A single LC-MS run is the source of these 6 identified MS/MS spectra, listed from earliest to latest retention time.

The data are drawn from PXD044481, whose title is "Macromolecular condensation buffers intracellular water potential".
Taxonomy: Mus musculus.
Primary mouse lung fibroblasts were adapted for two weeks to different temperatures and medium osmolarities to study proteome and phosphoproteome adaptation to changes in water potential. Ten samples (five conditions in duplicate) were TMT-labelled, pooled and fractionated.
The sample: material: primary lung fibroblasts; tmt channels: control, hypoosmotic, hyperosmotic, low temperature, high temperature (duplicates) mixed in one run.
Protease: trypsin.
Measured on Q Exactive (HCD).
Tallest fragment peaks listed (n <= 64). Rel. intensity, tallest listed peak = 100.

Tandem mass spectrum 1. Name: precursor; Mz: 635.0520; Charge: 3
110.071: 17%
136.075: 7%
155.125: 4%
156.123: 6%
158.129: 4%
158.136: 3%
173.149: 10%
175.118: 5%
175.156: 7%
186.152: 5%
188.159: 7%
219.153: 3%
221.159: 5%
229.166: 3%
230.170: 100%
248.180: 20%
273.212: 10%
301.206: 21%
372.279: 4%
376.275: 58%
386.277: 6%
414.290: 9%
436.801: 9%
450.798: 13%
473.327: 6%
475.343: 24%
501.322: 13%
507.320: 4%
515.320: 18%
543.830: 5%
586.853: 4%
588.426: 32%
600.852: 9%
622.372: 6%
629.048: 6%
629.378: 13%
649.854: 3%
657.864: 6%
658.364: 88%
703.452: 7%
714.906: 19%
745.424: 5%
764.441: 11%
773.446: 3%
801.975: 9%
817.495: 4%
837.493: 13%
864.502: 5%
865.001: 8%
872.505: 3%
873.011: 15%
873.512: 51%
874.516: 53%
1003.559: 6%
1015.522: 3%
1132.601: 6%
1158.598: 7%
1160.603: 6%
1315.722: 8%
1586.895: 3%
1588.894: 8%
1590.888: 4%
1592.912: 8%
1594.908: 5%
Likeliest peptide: [TMT6plex]-ALK[TMT6plex]EEGNDLVK[TMT6plex]
Probability correct: 0.99
Calculated monoisotopic mass: 1902.1395 Da; Precursor error: -2.8 ppm
Explained peaks:
110.071: 17% (?)
136.075: 7% (?)
155.125: 4% (?)
156.123: 6% (?)
158.129: 4% (?)
158.136: 3% (?)
173.149: 10% (?)
175.118: 5% (?)
175.156: 7% (?)
186.152: 5% (?)
188.159: 7% (?)
219.153: 3% (?)
221.159: 5% (?)
229.166: 3% (?)
230.170: 100% (intact tag)
248.180: 20% (?)
273.212: 10% (a1)
301.206: 21% (b1)
372.279: 4% (?)
376.275: 58% (y1)
386.277: 6% (b3^2+)
414.290: 9% (b2)
436.801: 9% (?)
450.798: 13% (b4^2+)
473.327: 6% (?)
475.343: 24% (y2)
501.322: 13% (?)
507.320: 4% (?)
515.320: 18% (b5^2+)
543.830: 5% (b6^2+)
586.853: 4% (?)
588.426: 32% (y3)
600.852: 9% (b7^2+)
622.372: 6% (?)
629.048: 6% (parent-H2O^3+)
629.378: 13% (parent-NH3^3+)
649.854: 3% (b8-NH3^2+)
657.864: 6% (?)
658.364: 88% (b8^2+)
703.452: 7% (y4)
714.906: 19% (b9^2+)
745.424: 5% (?)
764.441: 11% (b10^2+)
773.446: 3% (?)
801.975: 9% (y10^2+)
817.495: 4% (y5)
837.493: 13% (?)
864.502: 5% (?)
865.001: 8% (?)
872.505: 3% (?)
873.011: 15% (?)
873.512: 51% (?)
874.516: 53% (y6)
1003.559: 6% (y7)
1015.522: 3% (?)
1132.601: 6% (y8)
1158.598: 7% (?)
1160.603: 6% (?)
1315.722: 8% (b8)
1586.895: 3% (?)
1588.894: 8% (?)
1590.888: 4% (?)
1592.912: 8% (?)
1594.908: 5% (?)

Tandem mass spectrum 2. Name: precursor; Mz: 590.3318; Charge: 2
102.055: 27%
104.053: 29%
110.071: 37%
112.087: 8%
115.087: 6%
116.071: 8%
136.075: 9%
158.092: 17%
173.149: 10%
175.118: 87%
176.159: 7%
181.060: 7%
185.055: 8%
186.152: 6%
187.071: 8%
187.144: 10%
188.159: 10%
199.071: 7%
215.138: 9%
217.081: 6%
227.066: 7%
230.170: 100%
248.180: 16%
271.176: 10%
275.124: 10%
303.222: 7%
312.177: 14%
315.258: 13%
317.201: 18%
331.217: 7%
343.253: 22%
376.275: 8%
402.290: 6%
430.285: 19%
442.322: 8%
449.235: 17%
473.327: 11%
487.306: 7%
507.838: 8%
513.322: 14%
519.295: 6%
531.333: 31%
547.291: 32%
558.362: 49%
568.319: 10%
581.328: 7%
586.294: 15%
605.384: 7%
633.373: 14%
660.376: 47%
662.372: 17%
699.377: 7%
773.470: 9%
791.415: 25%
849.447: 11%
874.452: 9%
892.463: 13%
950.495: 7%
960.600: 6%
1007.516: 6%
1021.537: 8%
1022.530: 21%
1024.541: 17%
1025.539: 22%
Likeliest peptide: [TMT6plex]-TSELMTLR
Probability correct: 0.99
Calculated monoisotopic mass: 1178.6532 Da; Precursor error: -3.5 ppm
Explained peaks:
102.055: 27% (imm(E))
104.053: 29% (imm(M))
110.071: 37% (?)
112.087: 8% (imm(R-NH3))
115.087: 6% (?)
116.071: 8% (?)
136.075: 9% (?)
158.092: 17% (y1-NH3)
173.149: 10% (?)
175.118: 87% (y1)
176.159: 7% (?)
181.060: 7% (?)
185.055: 8% (?)
186.152: 6% (?)
187.071: 8% (?)
187.144: 10% (?)
188.159: 10% (?)
199.071: 7% (?)
215.138: 9% (?)
217.081: 6% (?)
227.066: 7% (?)
230.170: 100% (intact tag)
248.180: 16% (?)
271.176: 10% (y2-NH3)
275.124: 10% (?)
303.222: 7% (a1)
312.177: 14% (?)
315.258: 13% (?)
317.201: 18% (?)
331.217: 7% (b1)
343.253: 22% (?)
376.275: 8% (?)
402.290: 6% (?)
430.285: 19% (?)
442.322: 8% (?)
449.235: 17% (?)
473.327: 11% (?)
487.306: 7% (?)
507.838: 8% (?)
513.322: 14% (?)
519.295: 6% (a3)
531.333: 31% (?)
547.291: 32% (b3)
558.362: 49% (?)
568.319: 10% (?)
581.328: 7% (parent-H2O^2+)
586.294: 15% (?)
605.384: 7% (?)
633.373: 14% (y5)
660.376: 47% (b4)
662.372: 17% (?)
699.377: 7% (?)
773.470: 9% (?)
791.415: 25% (b5)
849.447: 11% (y7)
874.452: 9% (b6-H2O)
892.463: 13% (b6)
950.495: 7% (?)
960.600: 6% (?)
1007.516: 6% (?)
1021.537: 8% (?)
1022.530: 21% (?)
1024.541: 17% (?)
1025.539: 22% (?)

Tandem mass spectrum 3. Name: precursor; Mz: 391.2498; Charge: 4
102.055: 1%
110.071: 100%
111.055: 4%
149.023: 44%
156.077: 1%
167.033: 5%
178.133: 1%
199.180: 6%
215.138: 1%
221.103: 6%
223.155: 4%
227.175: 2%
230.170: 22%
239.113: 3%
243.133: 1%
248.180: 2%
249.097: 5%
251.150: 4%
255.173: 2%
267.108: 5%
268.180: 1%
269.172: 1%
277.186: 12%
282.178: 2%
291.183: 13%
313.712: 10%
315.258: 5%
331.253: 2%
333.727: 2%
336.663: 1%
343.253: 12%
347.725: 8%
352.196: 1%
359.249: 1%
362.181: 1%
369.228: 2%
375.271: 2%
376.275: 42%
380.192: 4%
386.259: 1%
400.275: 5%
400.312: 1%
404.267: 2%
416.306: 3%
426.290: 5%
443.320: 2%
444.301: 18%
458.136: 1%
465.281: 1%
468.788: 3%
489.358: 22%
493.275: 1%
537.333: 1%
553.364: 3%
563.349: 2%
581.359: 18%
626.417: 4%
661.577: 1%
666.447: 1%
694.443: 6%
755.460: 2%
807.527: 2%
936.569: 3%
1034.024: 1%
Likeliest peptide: [TMT6plex]-LTHLIEHLK[TMT6plex]
Probability correct: 0.99
Calculated monoisotopic mass: 1560.9757 Da; Precursor error: -3.6 ppm
Explained peaks:
102.055: 1% (imm(E))
110.071: 100% (imm(H))
111.055: 4% (?)
149.023: 44% (?)
156.077: 1% (?)
167.033: 5% (?)
178.133: 1% (?)
199.180: 6% (internal LI-CO)
215.138: 1% (internal IE-CO)
221.103: 6% (internal TH-H2O)
223.155: 4% (internal HL-CO)
227.175: 2% (internal LI)
230.170: 22% (intact tag)
239.113: 3% (internal TH)
243.133: 1% (internal IE)
248.180: 2% (?)
249.097: 5% (internal EH-H2O)
251.150: 4% (internal HL)
255.173: 2% (?)
267.108: 5% (internal EH)
268.180: 1% (?)
269.172: 1% (?)
277.186: 12% (?)
282.178: 2% (b3-H2O^2+)
291.183: 13% (b3^2+)
313.712: 10% (y3^2+)
315.258: 5% (a1)
331.253: 2% (?)
333.727: 2% (?)
336.663: 1% (?)
343.253: 12% (b1)
347.725: 8% (b4^2+)
352.196: 1% (internal THL)
359.249: 1% (y1-NH3)
362.181: 1% (internal IEH-H2O)
369.228: 2% (y4-H2O^2+)
375.271: 2% (?)
376.275: 42% (y1)
380.192: 4% (internal IEH)
386.259: 1% (?)
400.275: 5% (?)
400.312: 1% (?)
404.267: 2% (b5^2+)
416.306: 3% (a2)
426.290: 5% (b2-H2O)
443.320: 2% (?)
444.301: 18% (b2)
458.136: 1% (?)
465.281: 1% (internal THLI)
468.788: 3% (b6^2+)
489.358: 22% (y2)
493.275: 1% (internal HLIE)
537.333: 1% (?)
553.364: 3% (a3)
563.349: 2% (b3-H2O)
581.359: 18% (b3)
626.417: 4% (y3)
661.577: 1% (?)
666.447: 1% (a4)
694.443: 6% (b4)
755.460: 2% (y4)
807.527: 2% (b5)
936.569: 3% (b6)
1034.024: 1% (?)

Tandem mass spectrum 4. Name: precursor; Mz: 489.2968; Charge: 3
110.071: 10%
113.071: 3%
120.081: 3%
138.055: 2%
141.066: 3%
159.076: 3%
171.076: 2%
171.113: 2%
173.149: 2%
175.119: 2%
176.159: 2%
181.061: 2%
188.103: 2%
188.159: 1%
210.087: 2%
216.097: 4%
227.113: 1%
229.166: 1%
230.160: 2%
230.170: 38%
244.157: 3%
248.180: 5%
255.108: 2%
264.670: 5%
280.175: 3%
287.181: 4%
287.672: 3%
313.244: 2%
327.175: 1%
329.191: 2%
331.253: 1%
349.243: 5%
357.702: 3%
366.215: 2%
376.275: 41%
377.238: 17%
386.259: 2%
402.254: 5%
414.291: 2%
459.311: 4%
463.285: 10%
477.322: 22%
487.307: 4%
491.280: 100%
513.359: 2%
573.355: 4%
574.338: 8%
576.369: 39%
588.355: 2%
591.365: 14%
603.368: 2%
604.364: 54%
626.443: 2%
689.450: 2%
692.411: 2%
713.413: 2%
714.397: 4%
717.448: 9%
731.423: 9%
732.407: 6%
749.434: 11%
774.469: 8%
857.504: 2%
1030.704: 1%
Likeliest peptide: [TMT6plex]-FNILGTNTK[TMT6plex]
Probability correct: 0.99
Calculated monoisotopic mass: 1464.8706 Da; Precursor error: -1.4 ppm
Explained peaks:
110.071: 10% (?)
113.071: 3% (?)
120.081: 3% (imm(F))
138.055: 2% (?)
141.066: 3% (internal GT-H2O)
159.076: 3% (internal GT)
171.076: 2% (?)
171.113: 2% (internal LG)
173.149: 2% (?)
175.119: 2% (?)
176.159: 2% (?)
181.061: 2% (?)
188.103: 2% (internal TN-CO)
188.159: 1% (?)
210.087: 2% (?)
216.097: 4% (internal TN)
227.113: 1% (?)
229.166: 1% (?)
230.160: 2% (y2-H2O^2+)
230.170: 38% (intact tag)
244.157: 3% (?)
248.180: 5% (?)
255.108: 2% (?)
264.670: 5% (?)
280.175: 3% (?)
287.181: 4% (y3-H2O^2+)
287.672: 3% (y3-NH3^2+)
313.244: 2% (?)
327.175: 1% (?)
329.191: 2% (?)
331.253: 1% (?)
349.243: 5% (a1)
357.702: 3% (?)
366.215: 2% (y5-H2O^2+)
376.275: 41% (y1)
377.238: 17% (b1)
386.259: 2% (?)
402.254: 5% (?)
414.291: 2% (?)
459.311: 4% (y2-H2O)
463.285: 10% (a2)
477.322: 22% (y2)
487.307: 4% (?)
491.280: 100% (b2)
513.359: 2% (?)
573.355: 4% (y3-H2O)
574.338: 8% (y3-NH3)
576.369: 39% (a3)
588.355: 2% (?)
591.365: 14% (y3)
603.368: 2% (?)
604.364: 54% (b3)
626.443: 2% (?)
689.450: 2% (a4)
692.411: 2% (y4)
713.413: 2% (?)
714.397: 4% (?)
717.448: 9% (b4)
731.423: 9% (y5-H2O)
732.407: 6% (y5-NH3)
749.434: 11% (y5)
774.469: 8% (b5)
857.504: 2% (b6-H2O)
1030.704: 1% (?)

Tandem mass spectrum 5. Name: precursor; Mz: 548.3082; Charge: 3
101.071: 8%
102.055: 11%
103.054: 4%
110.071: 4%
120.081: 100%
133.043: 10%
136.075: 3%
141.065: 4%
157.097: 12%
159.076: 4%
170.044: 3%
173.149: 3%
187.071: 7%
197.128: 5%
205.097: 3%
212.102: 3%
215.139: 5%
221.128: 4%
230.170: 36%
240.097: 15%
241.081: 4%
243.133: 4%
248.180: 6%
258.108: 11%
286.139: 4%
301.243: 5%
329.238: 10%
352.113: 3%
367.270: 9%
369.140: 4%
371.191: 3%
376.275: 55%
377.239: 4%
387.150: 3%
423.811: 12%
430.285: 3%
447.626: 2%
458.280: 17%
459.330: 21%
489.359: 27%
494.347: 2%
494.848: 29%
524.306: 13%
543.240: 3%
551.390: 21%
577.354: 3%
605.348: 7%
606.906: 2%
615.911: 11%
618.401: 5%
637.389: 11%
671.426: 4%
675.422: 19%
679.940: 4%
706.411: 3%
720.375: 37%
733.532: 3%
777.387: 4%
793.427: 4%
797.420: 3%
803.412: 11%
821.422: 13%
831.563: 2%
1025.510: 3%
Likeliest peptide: [TMT6plex]-VEFDTFGELK[TMT6plex]
Probability correct: 0.99
Calculated monoisotopic mass: 1641.9020 Da; Precursor error: +0.5 ppm
Explained peaks:
101.071: 8% (?)
102.055: 11% (imm(E))
103.054: 4% (?)
110.071: 4% (?)
120.081: 100% (imm(F))
133.043: 10% (?)
136.075: 3% (?)
141.065: 4% (?)
157.097: 12% (?)
159.076: 4% (internal GE-CO)
170.044: 3% (?)
173.149: 3% (?)
187.071: 7% (internal GE)
197.128: 5% (?)
205.097: 3% (internal FG)
212.102: 3% (?)
215.139: 5% (internal EL-CO)
221.128: 4% (?)
230.170: 36% (intact tag)
240.097: 15% (?)
241.081: 4% (?)
243.133: 4% (internal EL)
248.180: 6% (?)
258.108: 11% (?)
286.139: 4% (?)
301.243: 5% (a1)
329.238: 10% (b1)
352.113: 3% (?)
367.270: 9% (?)
369.140: 4% (?)
371.191: 3% (?)
376.275: 55% (y1)
377.239: 4% (?)
387.150: 3% (?)
423.811: 12% (?)
430.285: 3% (a2)
447.626: 2% (?)
458.280: 17% (b2)
459.330: 21% (?)
489.359: 27% (y2)
494.347: 2% (?)
494.848: 29% (?)
524.306: 13% (?)
543.240: 3% (?)
551.390: 21% (?)
577.354: 3% (a3)
605.348: 7% (b3)
606.906: 2% (?)
615.911: 11% (?)
618.401: 5% (y3)
637.389: 11% (?)
671.426: 4% (?)
675.422: 19% (y4)
679.940: 4% (?)
706.411: 3% (?)
720.375: 37% (b4)
733.532: 3% (?)
777.387: 4% (?)
793.427: 4% (a5)
797.420: 3% (?)
803.412: 11% (b5-H2O)
821.422: 13% (b5)
831.563: 2% (?)
1025.510: 3% (b7)

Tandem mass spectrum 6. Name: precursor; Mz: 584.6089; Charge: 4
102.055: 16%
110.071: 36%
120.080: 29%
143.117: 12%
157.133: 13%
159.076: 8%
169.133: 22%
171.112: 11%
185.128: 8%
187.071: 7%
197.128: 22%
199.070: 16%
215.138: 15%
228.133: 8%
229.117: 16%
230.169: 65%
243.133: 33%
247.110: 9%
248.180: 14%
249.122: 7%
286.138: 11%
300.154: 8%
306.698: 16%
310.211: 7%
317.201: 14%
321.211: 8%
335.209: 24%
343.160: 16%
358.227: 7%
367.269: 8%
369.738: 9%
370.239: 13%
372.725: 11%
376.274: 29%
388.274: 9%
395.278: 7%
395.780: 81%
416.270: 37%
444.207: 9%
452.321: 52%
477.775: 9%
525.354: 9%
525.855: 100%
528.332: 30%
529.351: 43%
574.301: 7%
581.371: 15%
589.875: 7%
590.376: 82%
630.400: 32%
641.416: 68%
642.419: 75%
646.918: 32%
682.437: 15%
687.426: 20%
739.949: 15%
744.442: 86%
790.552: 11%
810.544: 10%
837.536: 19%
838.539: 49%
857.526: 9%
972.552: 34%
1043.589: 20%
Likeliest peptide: [TMT6plex]-SVLTGGLDALEFIGK[TMT6plex]K[TMT6plex]
Probability correct: 0.99
Calculated monoisotopic mass: 2334.4131 Da; Precursor error: -2.8 ppm
Explained peaks:
102.055: 16% (imm(E))
110.071: 36% (?)
120.080: 29% (imm(F))
143.117: 12% (internal GL-CO)
157.133: 13% (internal AL-CO)
159.076: 8% (internal TG)
169.133: 22% (?)
171.112: 11% (internal GL)
185.128: 8% (internal AL)
187.071: 7% (internal DA)
197.128: 22% (internal LT-H2O)
199.070: 16% (?)
215.138: 15% (internal LT)
228.133: 8% (internal GGL)
229.117: 16% (internal LD)
230.169: 65% (intact tag)
243.133: 33% (internal LE)
247.110: 9% (?)
248.180: 14% (?)
249.122: 7% (?)
286.138: 11% (internal GLD)
300.154: 8% (internal LDA)
306.698: 16% (?)
310.211: 7% (?)
317.201: 14% (b1)
321.211: 8% (?)
335.209: 24% (?)
343.160: 16% (internal GGLD)
358.227: 7% (?)
367.269: 8% (y2^2+)
369.738: 9% (?)
370.239: 13% (?)
372.725: 11% (?)
376.274: 29% (y1)
388.274: 9% (a2)
395.278: 7% (?)
395.780: 81% (y3^2+)
416.270: 37% (b2)
444.207: 9% (?)
452.321: 52% (y4^2+)
477.775: 9% (?)
525.354: 9% (?)
525.855: 100% (y5^2+)
528.332: 30% (?)
529.351: 43% (b3)
574.301: 7% (?)
581.371: 15% (y6-H2O^2+)
589.875: 7% (?)
590.376: 82% (y6^2+)
630.400: 32% (b4)
641.416: 68% (?)
642.419: 75% (?)
646.918: 32% (y7^2+)
682.437: 15% (y8^2+)
687.426: 20% (b5)
739.949: 15% (y9^2+)
744.442: 86% (b6)
790.552: 11% (y3)
810.544: 10% (?)
837.536: 19% (?)
838.539: 49% (?)
857.526: 9% (b7)
972.552: 34% (b8)
1043.589: 20% (b9)